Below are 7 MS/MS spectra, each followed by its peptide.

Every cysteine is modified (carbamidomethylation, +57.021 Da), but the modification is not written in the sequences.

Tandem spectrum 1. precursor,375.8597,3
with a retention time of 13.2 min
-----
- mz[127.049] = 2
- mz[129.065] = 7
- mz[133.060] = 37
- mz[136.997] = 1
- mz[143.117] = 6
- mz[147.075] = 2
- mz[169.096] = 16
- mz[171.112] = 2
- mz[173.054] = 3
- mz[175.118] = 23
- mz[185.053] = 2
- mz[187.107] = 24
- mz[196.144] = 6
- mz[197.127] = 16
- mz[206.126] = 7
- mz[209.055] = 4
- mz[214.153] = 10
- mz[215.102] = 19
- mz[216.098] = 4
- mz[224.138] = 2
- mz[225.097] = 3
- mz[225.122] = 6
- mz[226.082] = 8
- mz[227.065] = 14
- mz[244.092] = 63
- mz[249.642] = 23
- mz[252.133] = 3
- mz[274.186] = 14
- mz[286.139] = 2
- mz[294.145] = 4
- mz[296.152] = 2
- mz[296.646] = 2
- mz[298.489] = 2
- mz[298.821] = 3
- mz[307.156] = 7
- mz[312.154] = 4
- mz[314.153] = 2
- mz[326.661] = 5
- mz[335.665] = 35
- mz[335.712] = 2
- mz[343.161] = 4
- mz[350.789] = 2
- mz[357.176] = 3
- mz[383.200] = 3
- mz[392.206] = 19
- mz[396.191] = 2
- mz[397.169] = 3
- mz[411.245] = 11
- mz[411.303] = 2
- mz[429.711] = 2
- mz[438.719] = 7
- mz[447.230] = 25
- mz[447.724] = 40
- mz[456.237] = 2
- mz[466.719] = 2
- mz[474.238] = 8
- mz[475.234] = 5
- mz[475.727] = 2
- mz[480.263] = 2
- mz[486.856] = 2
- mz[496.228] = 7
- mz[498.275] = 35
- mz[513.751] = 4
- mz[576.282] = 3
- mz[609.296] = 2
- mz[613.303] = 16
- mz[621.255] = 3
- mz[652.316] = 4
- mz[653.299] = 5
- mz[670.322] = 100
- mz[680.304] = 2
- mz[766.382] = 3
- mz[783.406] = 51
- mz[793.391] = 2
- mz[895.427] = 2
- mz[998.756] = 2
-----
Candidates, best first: {"VDQLGDSHVR": 0.99}
Interpreted peaks:
m/z 670.322: y6
m/z 244.092: DQ internal
m/z 783.406: y7
m/z 447.724: y8-NH3^2
m/z 335.665: y6^2
m/z 498.275: y4
m/z 447.230: y8-H2O^2
m/z 187.107: a2
m/z 175.118: y1
m/z 249.642: y4^2
m/z 215.102: b2
m/z 392.206: y7^2
m/z 613.303: y5
m/z 274.186: y2
m/z 411.245: y3
m/z 206.126: y3^2
m/z 307.156: y5^2
m/z 143.117: LG-CO internal
m/z 326.661: y6-H2O^2
m/z 653.299: y6-NH3
m/z 513.751: y9^2
m/z 216.098: DQ-CO internal
m/z 343.161: b3
m/z 652.316: y6-H2O
m/z 357.176: DQL internal
m/z 766.382: y7-NH3
m/z 173.054: GD internal
m/z 383.200: y7-H2O^2
m/z 225.097: SH internal
m/z 171.112: LG internal
m/z 480.263: y4-H2O
m/z 286.139: LGD internal

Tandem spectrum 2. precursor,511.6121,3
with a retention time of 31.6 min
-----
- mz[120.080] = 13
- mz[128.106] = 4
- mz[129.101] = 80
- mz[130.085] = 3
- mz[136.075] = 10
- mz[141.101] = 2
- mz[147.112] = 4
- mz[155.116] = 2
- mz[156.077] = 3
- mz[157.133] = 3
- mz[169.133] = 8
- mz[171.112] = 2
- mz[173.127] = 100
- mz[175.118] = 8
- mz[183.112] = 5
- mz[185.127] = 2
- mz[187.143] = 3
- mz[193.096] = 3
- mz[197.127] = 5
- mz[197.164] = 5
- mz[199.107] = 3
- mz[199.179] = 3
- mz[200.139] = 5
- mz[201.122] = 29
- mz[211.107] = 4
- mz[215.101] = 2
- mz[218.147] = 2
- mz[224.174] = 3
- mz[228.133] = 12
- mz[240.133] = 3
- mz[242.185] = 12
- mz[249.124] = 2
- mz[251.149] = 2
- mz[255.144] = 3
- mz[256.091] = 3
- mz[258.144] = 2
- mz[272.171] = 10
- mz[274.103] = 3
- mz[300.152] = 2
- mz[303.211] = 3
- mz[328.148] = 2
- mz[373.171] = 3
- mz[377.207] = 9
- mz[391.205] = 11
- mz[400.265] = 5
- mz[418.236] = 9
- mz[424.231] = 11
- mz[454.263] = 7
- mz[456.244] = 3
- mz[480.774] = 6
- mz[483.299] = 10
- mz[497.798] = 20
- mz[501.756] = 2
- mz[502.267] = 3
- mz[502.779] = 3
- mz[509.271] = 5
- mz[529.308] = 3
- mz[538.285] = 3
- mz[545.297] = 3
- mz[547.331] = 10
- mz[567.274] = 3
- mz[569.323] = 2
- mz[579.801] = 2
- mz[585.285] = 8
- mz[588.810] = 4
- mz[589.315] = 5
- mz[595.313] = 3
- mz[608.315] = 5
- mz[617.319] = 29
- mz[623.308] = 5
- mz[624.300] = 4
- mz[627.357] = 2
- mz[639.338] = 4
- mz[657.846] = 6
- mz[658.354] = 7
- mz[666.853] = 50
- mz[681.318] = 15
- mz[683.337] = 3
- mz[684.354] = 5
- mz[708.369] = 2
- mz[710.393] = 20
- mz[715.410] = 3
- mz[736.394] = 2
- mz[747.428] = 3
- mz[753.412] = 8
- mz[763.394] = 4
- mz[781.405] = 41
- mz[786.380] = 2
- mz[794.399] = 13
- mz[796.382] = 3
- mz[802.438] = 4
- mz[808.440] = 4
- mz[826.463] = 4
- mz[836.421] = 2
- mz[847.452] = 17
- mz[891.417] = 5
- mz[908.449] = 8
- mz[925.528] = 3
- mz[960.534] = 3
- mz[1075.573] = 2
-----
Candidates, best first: {"TVVGTDLHYFKPR": 0.99}
Interpreted peaks:
m/z 173.127: a2
m/z 666.853: y11^2
m/z 617.319: y10^2
m/z 201.122: b2
m/z 710.393: y5
m/z 847.452: y6
m/z 120.080: imm. F
m/z 424.231: y6^2
m/z 136.075: imm. Y
m/z 272.171: y2
m/z 547.331: y4
m/z 175.118: y1
m/z 480.774: y7^2
m/z 657.846: y11-H2O^2
m/z 183.112: b2-H2O
m/z 589.315: y9^2 iso1
m/z 400.265: y3
m/z 608.315: y10-H2O^2
m/z 588.810: y9^2
m/z 373.171: VGTD internal
m/z 274.103: GTD internal
m/z 240.133: VGT-H2O internal
m/z 255.144: y2-NH3
m/z 538.285: y8^2
m/z 960.534: y7
m/z 256.091: GTD-H2O internal
m/z 579.801: y9-H2O^2
m/z 251.149: LH internal
m/z 258.144: VGT internal

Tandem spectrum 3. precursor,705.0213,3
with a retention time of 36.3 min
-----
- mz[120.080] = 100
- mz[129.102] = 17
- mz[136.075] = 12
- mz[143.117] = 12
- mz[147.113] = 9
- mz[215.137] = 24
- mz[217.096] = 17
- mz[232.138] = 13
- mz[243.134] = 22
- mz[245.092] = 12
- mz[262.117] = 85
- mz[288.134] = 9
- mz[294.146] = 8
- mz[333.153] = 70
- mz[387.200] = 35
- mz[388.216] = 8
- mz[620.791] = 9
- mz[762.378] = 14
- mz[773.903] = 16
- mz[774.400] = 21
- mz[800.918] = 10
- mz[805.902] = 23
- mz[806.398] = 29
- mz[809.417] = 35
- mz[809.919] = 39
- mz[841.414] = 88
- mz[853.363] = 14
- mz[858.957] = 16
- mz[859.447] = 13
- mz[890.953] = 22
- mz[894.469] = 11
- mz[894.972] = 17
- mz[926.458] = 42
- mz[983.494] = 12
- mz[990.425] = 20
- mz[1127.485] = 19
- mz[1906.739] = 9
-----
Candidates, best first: {"FNAVASLGLIHHGQESSAM[Oxidation]K": 0.99}
Interpreted peaks:
m/z 120.080: imm. F
m/z 841.414: y16^2
m/z 262.117: b2
m/z 333.153: b3
m/z 926.458: y18^2
m/z 809.919: y16-CH4SO^2 iso1
m/z 809.417: y16-CH4SO^2
m/z 806.398: y15^2 iso1
m/z 805.902: y15^2
m/z 890.953: y17^2
m/z 774.400: y15-CH4SO^2 iso1
m/z 990.425: y9
m/z 1127.485: y10
m/z 894.972: y18-CH4SO^2 iso1
m/z 129.102: y1-H2O
m/z 773.903: y15-CH4SO^2
m/z 762.378: y14^2
m/z 853.363: y8
m/z 983.494: y19^2
m/z 245.092: b2-NH3
m/z 894.469: y18-CH4SO^2
m/z 620.791: y11^2
m/z 147.113: y1
m/z 388.216: y4-CH4SO
m/z 294.146: y2

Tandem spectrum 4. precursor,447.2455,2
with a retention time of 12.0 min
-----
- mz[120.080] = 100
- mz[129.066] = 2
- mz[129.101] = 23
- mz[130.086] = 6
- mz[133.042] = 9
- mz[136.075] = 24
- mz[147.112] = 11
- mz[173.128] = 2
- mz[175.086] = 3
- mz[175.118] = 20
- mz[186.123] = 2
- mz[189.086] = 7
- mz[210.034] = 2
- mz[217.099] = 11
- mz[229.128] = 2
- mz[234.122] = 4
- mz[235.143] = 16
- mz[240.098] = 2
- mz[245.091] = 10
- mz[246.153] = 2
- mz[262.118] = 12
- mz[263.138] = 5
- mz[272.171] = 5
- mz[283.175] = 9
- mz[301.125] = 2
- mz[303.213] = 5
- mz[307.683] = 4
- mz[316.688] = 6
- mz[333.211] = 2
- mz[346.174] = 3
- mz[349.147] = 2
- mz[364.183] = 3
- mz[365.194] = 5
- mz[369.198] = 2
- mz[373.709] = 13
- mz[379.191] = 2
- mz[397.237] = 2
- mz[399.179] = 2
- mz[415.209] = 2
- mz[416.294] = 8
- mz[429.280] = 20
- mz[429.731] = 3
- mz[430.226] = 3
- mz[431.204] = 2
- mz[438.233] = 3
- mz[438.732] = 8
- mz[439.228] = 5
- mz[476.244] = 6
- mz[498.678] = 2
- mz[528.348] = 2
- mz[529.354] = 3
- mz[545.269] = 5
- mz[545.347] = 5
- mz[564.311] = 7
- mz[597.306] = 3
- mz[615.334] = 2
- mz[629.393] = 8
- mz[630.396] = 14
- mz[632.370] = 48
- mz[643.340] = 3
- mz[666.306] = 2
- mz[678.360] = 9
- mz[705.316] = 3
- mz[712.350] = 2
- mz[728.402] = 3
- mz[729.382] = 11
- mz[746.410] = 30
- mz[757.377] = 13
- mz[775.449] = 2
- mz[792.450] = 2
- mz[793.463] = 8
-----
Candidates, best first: {"FNSELKR": 0.99}
Interpreted peaks:
m/z 120.080: imm. F
m/z 632.370: y5
m/z 746.410: y6
m/z 175.118: y1
m/z 373.709: y6^2
m/z 262.118: b2
m/z 729.382: y6-NH3
m/z 245.091: b2-NH3
m/z 438.732: parent-NH3^2
m/z 416.294: y3
m/z 316.688: y5^2
m/z 365.194: y6-NH3^2
m/z 303.213: y2
m/z 307.683: y5-H2O^2
m/z 234.122: a2
m/z 728.402: y6-H2O
m/z 438.233: parent-H2O^2
m/z 349.147: b3

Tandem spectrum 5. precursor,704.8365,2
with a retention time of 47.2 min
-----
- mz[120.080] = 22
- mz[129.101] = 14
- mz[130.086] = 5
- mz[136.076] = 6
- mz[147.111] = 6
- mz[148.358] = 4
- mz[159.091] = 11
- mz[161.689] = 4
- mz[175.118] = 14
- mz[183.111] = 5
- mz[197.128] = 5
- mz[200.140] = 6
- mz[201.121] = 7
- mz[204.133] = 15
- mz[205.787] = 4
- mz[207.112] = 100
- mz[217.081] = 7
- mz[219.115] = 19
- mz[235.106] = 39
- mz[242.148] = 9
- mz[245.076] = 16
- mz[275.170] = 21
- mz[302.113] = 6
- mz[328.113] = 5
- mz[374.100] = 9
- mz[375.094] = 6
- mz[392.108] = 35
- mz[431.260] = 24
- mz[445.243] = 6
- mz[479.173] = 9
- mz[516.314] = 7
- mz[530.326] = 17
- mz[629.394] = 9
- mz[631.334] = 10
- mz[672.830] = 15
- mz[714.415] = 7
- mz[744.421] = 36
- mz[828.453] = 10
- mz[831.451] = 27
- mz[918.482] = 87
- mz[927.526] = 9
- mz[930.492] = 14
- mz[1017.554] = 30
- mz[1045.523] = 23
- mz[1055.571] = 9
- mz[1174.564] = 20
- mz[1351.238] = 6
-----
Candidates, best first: {"DEM[Oxidation]VSSIDDLLR": 0.99}
Interpreted peaks:
m/z 918.482: y8
m/z 744.421: y6
m/z 392.108: b3
m/z 1017.554: y9
m/z 831.451: y7
m/z 245.076: b2
m/z 672.830: parent-CH4SO^2
m/z 175.118: y1
m/z 631.334: y5
m/z 374.100: b3-H2O
m/z 516.314: y4
m/z 217.081: a2
m/z 328.113: b3-CH4SO

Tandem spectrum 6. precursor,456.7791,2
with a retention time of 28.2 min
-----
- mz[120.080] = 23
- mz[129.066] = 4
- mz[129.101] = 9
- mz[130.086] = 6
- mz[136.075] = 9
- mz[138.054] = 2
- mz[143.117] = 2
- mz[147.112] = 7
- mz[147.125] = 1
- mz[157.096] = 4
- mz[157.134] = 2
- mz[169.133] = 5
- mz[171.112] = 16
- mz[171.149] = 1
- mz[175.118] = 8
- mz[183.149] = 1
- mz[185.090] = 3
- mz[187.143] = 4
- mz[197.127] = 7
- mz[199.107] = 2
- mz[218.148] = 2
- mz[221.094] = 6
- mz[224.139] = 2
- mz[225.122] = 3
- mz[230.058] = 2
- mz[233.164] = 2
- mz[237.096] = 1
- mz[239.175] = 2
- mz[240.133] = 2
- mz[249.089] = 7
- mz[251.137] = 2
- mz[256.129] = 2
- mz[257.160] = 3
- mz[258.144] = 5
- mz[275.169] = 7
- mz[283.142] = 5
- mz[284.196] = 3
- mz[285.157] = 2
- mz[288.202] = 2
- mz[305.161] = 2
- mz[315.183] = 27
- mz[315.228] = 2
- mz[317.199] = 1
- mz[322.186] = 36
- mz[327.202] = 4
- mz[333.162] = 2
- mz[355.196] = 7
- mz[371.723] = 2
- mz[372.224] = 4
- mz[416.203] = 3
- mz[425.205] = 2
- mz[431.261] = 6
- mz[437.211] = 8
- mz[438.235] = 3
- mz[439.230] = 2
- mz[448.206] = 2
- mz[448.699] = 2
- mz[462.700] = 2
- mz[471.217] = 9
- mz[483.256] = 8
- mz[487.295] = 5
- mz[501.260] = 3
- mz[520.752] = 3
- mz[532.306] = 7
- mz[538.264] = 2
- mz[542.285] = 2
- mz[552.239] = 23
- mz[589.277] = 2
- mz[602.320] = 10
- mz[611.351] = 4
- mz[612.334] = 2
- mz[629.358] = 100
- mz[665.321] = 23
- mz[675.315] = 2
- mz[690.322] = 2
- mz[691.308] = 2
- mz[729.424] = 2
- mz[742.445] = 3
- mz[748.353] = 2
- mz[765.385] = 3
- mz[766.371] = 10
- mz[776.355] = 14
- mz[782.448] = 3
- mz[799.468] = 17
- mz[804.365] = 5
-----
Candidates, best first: {"IGIPTGVQK": 0.99}
Interpreted peaks:
m/z 629.358: y6
m/z 315.183: y6^2
m/z 799.468: y8
m/z 171.112: b2
m/z 129.101: y1-H2O
m/z 483.256: PTGVQ internal
m/z 532.306: y5
m/z 147.112: y1
m/z 355.196: PTGV internal
m/z 275.169: y2
m/z 431.261: y4
m/z 130.086: y1-NH3
m/z 258.144: y2-NH3
m/z 611.351: y6-H2O
m/z 742.445: y7
m/z 782.448: y8-NH3
m/z 284.196: b3
m/z 257.160: y2-H2O
m/z 143.117: a2
m/z 612.334: y6-NH3
m/z 256.129: PTG internal
m/z 371.723: y7^2

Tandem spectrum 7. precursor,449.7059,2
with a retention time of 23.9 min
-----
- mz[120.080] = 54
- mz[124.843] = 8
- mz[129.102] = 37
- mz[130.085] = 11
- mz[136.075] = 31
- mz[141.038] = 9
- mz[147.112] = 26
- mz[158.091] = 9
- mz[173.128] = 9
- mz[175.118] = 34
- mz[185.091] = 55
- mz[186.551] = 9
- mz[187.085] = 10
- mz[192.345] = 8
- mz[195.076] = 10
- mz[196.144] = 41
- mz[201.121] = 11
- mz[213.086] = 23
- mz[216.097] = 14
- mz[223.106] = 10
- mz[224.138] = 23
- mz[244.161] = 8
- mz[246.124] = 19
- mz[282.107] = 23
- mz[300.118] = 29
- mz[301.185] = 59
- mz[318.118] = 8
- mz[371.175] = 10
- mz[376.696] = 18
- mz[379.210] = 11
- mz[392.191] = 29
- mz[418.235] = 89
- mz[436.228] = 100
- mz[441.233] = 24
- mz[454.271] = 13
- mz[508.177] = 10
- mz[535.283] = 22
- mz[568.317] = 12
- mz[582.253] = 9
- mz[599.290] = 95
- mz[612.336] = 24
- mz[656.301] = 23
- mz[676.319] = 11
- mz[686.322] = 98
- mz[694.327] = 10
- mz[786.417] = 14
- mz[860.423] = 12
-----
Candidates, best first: {"DPSYGFGR": 0.99}
Interpreted peaks:
m/z 436.228: y4
m/z 686.322: y6
m/z 599.290: y5
m/z 185.091: a2
m/z 120.080: imm. F
m/z 175.118: y1
m/z 136.075: imm. Y
m/z 300.118: b3
m/z 392.191: y7^2
m/z 213.086: b2
m/z 282.107: b3-H2O
m/z 379.210: y3
m/z 195.076: b2-H2O
m/z 158.091: y1-NH3

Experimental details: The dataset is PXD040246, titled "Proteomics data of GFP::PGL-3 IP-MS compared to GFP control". The biological material was derived from Caenorhabditis elegans. The sample: material: embryos; treatment: heat stress (26 °C); extract: GFP-Trap immunoprecipitation. The proteins were cleaved with trypsin. Mass spectrometer: Orbitrap Exploris 480. Fragmentation method: HCD.